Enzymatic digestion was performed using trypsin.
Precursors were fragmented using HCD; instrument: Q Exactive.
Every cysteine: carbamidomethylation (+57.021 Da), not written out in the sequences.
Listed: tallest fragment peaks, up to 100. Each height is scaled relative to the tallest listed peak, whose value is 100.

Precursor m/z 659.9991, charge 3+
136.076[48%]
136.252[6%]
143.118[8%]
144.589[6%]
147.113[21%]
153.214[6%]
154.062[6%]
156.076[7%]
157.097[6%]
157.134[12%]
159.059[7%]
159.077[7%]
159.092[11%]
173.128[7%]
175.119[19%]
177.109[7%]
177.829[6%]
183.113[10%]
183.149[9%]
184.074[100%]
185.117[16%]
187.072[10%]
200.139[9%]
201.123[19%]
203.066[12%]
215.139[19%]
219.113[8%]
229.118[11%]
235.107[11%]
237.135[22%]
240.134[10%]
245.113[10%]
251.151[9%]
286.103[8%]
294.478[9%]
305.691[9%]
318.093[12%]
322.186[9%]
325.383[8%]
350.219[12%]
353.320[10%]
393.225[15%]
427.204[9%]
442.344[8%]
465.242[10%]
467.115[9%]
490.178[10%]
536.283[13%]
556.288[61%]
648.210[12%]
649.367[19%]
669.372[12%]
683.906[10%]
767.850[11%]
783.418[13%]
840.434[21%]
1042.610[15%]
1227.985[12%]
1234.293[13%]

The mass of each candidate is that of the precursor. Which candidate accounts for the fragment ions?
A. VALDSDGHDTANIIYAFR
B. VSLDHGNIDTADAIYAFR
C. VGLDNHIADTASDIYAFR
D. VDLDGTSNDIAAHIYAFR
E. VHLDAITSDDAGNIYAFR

(E)
The b and y ion matches total 5 for A, 5 for B, 6 for C, 5 for D and 12 for E.

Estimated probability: 90%
Marked peaks: 556.288 y4 | 136.076 imm Y | 237.135 b2 | 840.434 y7 | 175.119 y1 | 649.367 b6 | 393.225 y3 | 783.418 y6 | 536.283 b5 | 350.219 b3 | 669.372 y5 | 318.093 internal-SDD | 465.242 b4 | 322.186 y2